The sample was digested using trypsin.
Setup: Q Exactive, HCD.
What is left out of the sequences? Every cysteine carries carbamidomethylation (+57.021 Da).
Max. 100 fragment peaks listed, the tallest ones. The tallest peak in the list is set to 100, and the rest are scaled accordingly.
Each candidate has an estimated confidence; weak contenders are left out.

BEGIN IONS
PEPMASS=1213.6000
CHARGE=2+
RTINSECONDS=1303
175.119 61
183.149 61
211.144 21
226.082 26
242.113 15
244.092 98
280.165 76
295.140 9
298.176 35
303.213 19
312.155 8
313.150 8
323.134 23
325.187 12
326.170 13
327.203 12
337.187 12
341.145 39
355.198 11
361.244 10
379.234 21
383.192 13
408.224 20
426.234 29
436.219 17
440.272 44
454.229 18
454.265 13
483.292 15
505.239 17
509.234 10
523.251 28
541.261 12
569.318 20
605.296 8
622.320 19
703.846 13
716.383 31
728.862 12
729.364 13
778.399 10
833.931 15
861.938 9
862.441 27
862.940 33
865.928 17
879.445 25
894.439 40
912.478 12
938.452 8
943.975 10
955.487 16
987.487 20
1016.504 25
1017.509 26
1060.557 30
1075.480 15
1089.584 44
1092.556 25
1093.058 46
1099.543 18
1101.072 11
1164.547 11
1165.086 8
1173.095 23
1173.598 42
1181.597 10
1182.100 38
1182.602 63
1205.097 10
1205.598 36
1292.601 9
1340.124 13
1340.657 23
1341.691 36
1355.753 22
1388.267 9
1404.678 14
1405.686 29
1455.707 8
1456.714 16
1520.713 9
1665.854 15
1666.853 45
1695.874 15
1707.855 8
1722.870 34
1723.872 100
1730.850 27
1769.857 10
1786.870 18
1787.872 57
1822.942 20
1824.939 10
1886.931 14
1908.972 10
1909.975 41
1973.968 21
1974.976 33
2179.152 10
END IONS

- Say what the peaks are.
  175.12 y1, 226.08 b2-H2O, 244.09 b2, 280.17 int PIS-H2O, 298.18 int PIS, 303.21 y2, 313.15 a3, 323.13 b3-H2O, 325.19 int NPI, 326.17 int PLD, 341.15 b3, 383.19 int GPLD, 426.23 a4, 436.22 b4-H2O, 440.27 y3, 454.23 b4, 454.27 int PISVG, 523.25 b5-H2O, 541.26 b5, 569.32 y4, 622.32 b6-H2O, 716.38 y5, 879.45 y6, 1016.50 y7, 1017.51 y7 isotope, 1099.54 y8-CH4SO, 1181.60 precursor-CH4SO++, 1404.68 y10, 1455.71 y11-CH4SO, 1665.85 y13-CH4SO, 1722.87 y14-CH4SO, 1786.87 y14, 1908.97 y16-CH4SO

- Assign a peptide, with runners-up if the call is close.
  {"ENPISVGPLDLQM[Oxidation]HYFEHKR": "99%"}

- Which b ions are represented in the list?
  b2, b3, b4 and b5.

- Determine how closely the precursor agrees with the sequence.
  Since the calculated m/z is 1213.5997, the error works out to +0.2 ppm.